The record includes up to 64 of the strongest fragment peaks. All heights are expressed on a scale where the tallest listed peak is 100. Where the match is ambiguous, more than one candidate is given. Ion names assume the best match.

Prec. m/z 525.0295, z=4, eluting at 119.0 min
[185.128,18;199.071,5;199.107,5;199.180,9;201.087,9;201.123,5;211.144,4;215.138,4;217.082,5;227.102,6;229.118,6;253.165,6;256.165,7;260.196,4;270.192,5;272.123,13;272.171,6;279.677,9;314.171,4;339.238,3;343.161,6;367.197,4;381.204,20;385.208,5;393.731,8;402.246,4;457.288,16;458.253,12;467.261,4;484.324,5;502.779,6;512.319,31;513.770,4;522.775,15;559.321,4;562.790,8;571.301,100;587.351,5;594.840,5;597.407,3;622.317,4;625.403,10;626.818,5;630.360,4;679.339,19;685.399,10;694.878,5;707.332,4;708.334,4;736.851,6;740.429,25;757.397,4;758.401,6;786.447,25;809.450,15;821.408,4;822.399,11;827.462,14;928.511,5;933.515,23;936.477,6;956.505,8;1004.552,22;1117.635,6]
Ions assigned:
ion	m/z
internal SE-18	199.071
internal EP-28	199.107
internal ID-28	201.123
internal SE	217.082
internal EP	227.102
internal ID	229.118
b2-17	253.165
b2	270.192
y4^2+	279.677
y9^3+	381.204
y6^2+	393.731
y3	402.246
y7^2+	458.253
a4	484.324
b4	512.319
y8-18^2+	513.770
y8^2+	522.775
y9-17^2+	562.790
y9^2+	571.301
a5	597.407
b5	625.403
y10-18^2+	626.818
y11^2+	679.339
y12^2+	736.851
b6	740.429
b7-18	809.450
b7	827.462
a8	928.511
b8	956.505
Leading candidate: LRLEIDSEPEELDRINR 0.99
PTMs: none; Mass error: +1.3 ppm; Share of listed intensity explained: 57%; Cleavages seen: 11 of 16; Source protein: Probable chaperone protein ClpB 2 (clpB2, Q8KA87); Species: Chlorobaculum tepidum
Likely co-fragmented peptide: LAEAALAFTIDGKPR (3+), giving b2 185.128, y2 272.171, b3 314.171, b4 385.208, y4 457.288, y6 685.399, y7 786.447, y8 933.515, y9 1004.552, y10 1117.635

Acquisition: The sample under study is from Chlorobaculum tepidum TLS. Sample details: material: whole cell lysate; time: 20 hours post incubation. The digest was prepared with trypsin. Tandem mass spectra were obtained by HCD.